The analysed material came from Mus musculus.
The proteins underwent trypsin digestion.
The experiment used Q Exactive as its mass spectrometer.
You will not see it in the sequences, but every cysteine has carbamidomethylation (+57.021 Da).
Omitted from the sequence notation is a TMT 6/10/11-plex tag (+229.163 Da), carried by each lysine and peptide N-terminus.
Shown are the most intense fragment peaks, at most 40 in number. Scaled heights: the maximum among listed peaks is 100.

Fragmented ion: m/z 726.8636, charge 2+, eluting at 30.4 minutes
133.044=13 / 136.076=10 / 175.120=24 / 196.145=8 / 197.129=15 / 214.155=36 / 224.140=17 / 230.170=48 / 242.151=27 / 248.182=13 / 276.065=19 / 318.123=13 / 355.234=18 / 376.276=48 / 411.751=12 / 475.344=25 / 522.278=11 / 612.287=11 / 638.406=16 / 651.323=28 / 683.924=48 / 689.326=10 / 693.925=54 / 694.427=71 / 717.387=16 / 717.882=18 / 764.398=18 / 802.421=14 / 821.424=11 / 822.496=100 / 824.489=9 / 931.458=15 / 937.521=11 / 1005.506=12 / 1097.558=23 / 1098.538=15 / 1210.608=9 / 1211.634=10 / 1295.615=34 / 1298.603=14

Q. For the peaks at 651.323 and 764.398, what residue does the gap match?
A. Observed 113.075, residue mass 113.084, matched to leucine or isoleucine (L/I).

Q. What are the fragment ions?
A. {"175.120": "y1", "802.421": "y7", "931.458": "y8", "522.278": "b2", "651.323": "b3", "764.398": "b4", "821.424": "b5", "1005.506": "b7", "318.123": "y2-NH3", "133.044": "immonium C(cam)", "136.076": "immonium Y", "230.170": "whole tag"}

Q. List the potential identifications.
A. YEEIGPSICR, 0.90